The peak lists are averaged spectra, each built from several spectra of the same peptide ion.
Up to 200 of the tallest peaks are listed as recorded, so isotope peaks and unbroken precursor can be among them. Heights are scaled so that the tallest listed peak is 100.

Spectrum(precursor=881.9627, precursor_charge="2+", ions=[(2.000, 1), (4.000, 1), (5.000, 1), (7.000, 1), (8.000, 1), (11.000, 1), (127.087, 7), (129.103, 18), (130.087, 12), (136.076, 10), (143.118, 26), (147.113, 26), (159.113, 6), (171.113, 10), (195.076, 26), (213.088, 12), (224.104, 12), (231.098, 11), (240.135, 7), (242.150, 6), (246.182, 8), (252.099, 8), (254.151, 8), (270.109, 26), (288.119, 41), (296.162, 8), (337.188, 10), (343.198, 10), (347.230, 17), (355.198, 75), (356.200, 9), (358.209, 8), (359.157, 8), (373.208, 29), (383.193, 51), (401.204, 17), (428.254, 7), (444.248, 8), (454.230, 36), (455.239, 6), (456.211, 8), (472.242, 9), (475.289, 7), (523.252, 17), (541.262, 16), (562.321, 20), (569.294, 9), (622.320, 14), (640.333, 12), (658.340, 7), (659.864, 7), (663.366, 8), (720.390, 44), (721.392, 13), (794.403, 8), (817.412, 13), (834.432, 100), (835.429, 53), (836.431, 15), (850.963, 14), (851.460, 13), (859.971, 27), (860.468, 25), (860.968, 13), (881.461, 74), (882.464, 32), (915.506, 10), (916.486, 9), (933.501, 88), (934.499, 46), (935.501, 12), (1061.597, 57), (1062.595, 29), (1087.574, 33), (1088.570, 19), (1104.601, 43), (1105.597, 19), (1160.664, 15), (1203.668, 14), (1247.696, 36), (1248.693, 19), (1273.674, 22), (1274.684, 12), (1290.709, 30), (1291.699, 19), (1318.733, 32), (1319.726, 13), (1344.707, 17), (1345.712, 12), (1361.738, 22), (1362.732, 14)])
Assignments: [(147.113, "y1+ +K"), (246.182, "y2+ +V"), (347.230, "y3+ +T"), (475.289, "y4+ +Q"), (562.321, "y5+ +S"), (663.366, "y6+ +T"), (720.390, "y7+ +G"), (834.432, "y8+ +N"), (933.501, "y9+ +V"), (231.098, "b2+ +ET"), (288.119, "b3+ +G"), (401.204, "b4+ +I"), (472.242, "b5+ +A"), (658.340, "b7+ +SV"), (129.103, "y1-H2O+"), (130.087, "y1-NH3+"), (1087.574, "y10-H2O+"), (1273.674, "y12-H2O+"), (1344.707, "y13-H2O+"), (213.088, "b2-H2O+"), (270.109, "b3-H2O+"), (383.193, "b4-H2O+"), (454.230, "b5-H2O+"), (541.262, "b6-H2O+"), (640.333, "b7-H2O+"), (373.208, "a4+"), (444.248, "a5+"), (143.118, "internal GI-CO"), (171.113, "internal GI"), (242.150, "internal GIA"), (343.198, "internal TGIA"), (455.239, "b5-H2O+ iso1"), (721.392, "y7+ iso1"), (835.429, "y8+ iso1"), (836.431, "y8+ iso2"), (934.499, "y9+ iso1"), (935.501, "y9+ iso2"), (1088.570, "y10-H2O+ iso1"), (1274.684, "y12-H2O+ iso1"), (1345.712, "y13-H2O+ iso1")]
Proposed sequence: ETGIASVK(co2)VNGTSQTVK (very high, 99%)
Modified residues: carboxylation on K8; Molecular formula: C73H127N21O29; Calculated monoisotopic mass: 1761.9109 Da; Backbone bonds with an ion: 14 of 16; Residues the ladder does not order: E1-T2, S6-V7

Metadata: Sample from Escherichia coli. Fragmentation: HCD.